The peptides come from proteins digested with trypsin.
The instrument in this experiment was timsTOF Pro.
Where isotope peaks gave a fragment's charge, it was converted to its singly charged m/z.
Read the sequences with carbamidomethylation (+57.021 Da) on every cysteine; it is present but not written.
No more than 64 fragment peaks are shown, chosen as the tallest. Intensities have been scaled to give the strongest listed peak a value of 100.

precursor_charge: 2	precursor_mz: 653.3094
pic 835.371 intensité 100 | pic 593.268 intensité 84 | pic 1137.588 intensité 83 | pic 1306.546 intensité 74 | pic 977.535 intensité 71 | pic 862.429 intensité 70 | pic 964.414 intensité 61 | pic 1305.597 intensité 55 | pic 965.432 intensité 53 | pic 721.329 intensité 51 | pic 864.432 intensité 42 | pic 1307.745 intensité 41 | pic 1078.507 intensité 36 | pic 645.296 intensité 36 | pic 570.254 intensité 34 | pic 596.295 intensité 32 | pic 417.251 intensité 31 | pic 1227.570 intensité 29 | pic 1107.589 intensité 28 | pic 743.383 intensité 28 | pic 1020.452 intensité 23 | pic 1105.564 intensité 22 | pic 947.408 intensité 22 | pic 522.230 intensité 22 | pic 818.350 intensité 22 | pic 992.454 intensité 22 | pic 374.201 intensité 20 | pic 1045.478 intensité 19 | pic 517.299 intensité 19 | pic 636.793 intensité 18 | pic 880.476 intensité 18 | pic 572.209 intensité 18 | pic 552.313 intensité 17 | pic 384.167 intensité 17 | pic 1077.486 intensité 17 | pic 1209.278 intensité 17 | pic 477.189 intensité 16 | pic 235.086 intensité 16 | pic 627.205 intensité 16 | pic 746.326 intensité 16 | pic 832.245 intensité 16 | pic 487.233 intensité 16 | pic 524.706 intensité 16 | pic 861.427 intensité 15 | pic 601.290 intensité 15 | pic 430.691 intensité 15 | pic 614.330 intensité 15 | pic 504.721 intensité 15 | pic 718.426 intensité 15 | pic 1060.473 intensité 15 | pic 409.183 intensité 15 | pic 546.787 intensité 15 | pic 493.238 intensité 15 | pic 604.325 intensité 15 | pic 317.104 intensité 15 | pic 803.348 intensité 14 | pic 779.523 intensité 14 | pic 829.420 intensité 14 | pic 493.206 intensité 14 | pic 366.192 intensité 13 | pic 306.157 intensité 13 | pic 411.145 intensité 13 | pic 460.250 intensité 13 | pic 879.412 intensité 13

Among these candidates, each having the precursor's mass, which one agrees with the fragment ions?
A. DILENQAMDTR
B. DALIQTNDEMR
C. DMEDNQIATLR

A, sequence DILENQAMDTR.

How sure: almost certain, 99%
Assigned peaks:
522.230  y(4)
593.268  y(5)
721.329  y(6)
835.371  y(7)
964.414  y(8)
1077.486  y(9)
818.350  y(7)-NH3
409.183  y(7)-H2O^2+
1060.473  y(9)-NH3
1305.597  prec